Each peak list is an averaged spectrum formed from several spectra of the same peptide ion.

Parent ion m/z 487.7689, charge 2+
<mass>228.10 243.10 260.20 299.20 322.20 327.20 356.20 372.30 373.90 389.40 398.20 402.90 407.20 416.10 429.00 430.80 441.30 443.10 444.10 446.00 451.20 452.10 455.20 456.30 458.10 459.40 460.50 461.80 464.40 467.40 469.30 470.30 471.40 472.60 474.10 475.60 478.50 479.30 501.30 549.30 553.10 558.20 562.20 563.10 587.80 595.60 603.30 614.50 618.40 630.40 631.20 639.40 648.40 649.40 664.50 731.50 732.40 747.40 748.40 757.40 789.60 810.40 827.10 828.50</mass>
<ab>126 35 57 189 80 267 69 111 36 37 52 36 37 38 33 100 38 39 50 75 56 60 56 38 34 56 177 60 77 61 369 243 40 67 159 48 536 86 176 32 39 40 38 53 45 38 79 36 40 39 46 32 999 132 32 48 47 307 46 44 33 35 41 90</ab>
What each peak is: 372.30 y_3 +PQK, 501.30 y_4 +E, 648.40 y_5 +F, 747.40 y_6 +V, 430.80 y_7^2 +L, 228.10 b_3 +GGL, 327.20 b_4 +V, 603.30 b_6 +FE, 828.50 b_8 +PQ, 630.40 y_5-18, 810.40 b_8-18, 299.20 a_4, 478.50 precursor-18^2, 649.40 y_5 M+1, 748.40 y_6 M+1
Proposed peptide: GGLVFEPQK
ID confidence: firm
Mods: none; Elemental formula: C45H71N11O13; Calculated mass: 973.5233 Da; Bonds covered: 6 of 8; From protein: DNA polymerase alpha catalytic subunit (pol1, P28040); Residues: 827-835; Taxon: Schizosaccharomyces pombe

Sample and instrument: The sample analysed here came from Schizosaccharomyces pombe. Precursors were fragmented using CID. Fragments were measured at unit resolution, so match them within 0.5 m/z.